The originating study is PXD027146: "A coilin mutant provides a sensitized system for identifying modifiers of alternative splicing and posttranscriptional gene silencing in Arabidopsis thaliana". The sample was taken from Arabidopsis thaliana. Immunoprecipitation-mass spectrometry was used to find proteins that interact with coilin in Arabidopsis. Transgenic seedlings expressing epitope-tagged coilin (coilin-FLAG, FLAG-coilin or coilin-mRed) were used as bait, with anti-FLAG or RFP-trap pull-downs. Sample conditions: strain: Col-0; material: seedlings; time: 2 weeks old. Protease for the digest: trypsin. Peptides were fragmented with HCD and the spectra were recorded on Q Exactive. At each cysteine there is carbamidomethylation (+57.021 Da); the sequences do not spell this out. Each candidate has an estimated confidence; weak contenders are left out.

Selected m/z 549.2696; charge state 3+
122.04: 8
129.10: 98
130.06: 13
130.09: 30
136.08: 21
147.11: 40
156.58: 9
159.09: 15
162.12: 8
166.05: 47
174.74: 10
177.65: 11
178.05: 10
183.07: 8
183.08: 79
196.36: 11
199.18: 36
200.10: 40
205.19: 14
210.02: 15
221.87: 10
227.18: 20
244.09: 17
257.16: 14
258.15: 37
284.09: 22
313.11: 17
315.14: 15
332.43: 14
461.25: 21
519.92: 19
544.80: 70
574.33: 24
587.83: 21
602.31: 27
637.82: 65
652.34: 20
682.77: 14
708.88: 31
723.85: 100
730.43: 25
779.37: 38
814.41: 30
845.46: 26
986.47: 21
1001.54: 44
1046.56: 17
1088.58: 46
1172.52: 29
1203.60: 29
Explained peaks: 129.10 [y1-H2O], 130.09 [y1-NH3], 147.11 [y1], 159.09 [imm. W], 183.08 [b2-NH3], 200.10 [b2], 244.09 [int(GDA)], 257.16 [y2-H2O], 258.15 [y2-NH3], 315.14 [int(WQ)], 461.25 [y3], 544.80 [y9++], 574.33 [y4], 602.31 [y10++], 637.82 [y11++], 723.85 [y13++], 730.43 [y5], 779.37 [y14-NH3++], 845.46 [y6], 1001.54 [y8], 1088.58 [y9]
Proposed peptide: AQGDADSGVDRLWQK (99%)
Theoretical neutral mass: 1644.7856 Da
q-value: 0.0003
Order not fixed by the main ion series: A1-Q2, G3-D4, G8-V9, W13-Q14